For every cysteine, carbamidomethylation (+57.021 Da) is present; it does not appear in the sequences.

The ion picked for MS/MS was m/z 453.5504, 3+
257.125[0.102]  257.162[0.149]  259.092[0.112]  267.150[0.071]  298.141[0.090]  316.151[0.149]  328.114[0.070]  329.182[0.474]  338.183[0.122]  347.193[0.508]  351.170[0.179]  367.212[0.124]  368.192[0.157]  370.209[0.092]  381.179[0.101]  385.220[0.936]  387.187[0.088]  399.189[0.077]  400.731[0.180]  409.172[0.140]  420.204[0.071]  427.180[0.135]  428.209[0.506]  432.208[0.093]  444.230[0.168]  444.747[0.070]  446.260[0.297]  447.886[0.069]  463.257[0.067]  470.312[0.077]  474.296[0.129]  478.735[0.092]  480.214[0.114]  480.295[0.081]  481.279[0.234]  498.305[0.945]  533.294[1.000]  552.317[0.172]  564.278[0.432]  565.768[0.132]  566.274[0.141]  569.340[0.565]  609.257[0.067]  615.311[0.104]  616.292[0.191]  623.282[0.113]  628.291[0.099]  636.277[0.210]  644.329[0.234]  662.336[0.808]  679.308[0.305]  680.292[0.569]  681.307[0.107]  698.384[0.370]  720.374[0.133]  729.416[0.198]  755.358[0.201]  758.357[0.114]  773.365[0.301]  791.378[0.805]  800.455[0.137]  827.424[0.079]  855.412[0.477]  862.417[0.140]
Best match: LDSSTPGHPEYR (firm)
Modifications: none | Chemical formula: C58H87N17O21 | Share of listed intensity explained: 17% | Bond coverage: 9 of 11 | Neutral mass: 1357.629 Da | Specificity: one end was not made by the enzyme | Order taken from the database: P9-E10, Y11-R12
Peak identities:
257.125[0.102] [?]  257.162[0.149] [?]  259.092[0.112] [?]  267.150[0.071] [?]  298.141[0.090] [b3-H2O+]  316.151[0.149] [b3+]  328.114[0.070] [?]  329.182[0.474] [?]  338.183[0.122] [y2+]  347.193[0.508] [?]  351.170[0.179] [y5++]  367.212[0.124] [?]  368.192[0.157] [?]  370.209[0.092] [?]  381.179[0.101] [?]  385.220[0.936] [?]  387.187[0.088] [?]  399.189[0.077] [?]  400.731[0.180] [?]  409.172[0.140] [?]  420.204[0.071] [?]  427.180[0.135] [?]  428.209[0.506] [y7++]  432.208[0.093] [?]  444.230[0.168] [?]  444.747[0.070] [?]  446.260[0.297] [?]  447.886[0.069] [?]  463.257[0.067] [?]  470.312[0.077] [?]  474.296[0.129] [?]  478.735[0.092] [y8++]  480.214[0.114] [?]  480.295[0.081] [?]  481.279[0.234] [?]  498.305[0.945] [?]  533.294[1.000] [?]  552.317[0.172] [?]  564.278[0.432] [y4+]  565.768[0.132] [y10++]  566.274[0.141] [y10++ isotope]  569.340[0.565] [?]  609.257[0.067] [?]  615.311[0.104] [?]  616.292[0.191] [?]  623.282[0.113] [y11++]  628.291[0.099] [?]  636.277[0.210] [?]  644.329[0.234] [?]  662.336[0.808] [?]  679.308[0.305] [?]  680.292[0.569] [?]  681.307[0.107] [?]  698.384[0.370] [?]  720.374[0.133] [?]  729.416[0.198] [?]  755.358[0.201] [?]  758.357[0.114] [y6+]  773.365[0.301] [?]  791.378[0.805] [?]  800.455[0.137] [?]  827.424[0.079] [?]  855.412[0.477] [y7+]  862.417[0.140] [?]

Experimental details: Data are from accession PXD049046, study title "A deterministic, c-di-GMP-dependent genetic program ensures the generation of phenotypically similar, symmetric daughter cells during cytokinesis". The material is from Myxococcus xanthus. Proteins were digested with trypsin. Tandem mass spectra were obtained on Orbitrap Exploris 480 by means of HCD fragmentation.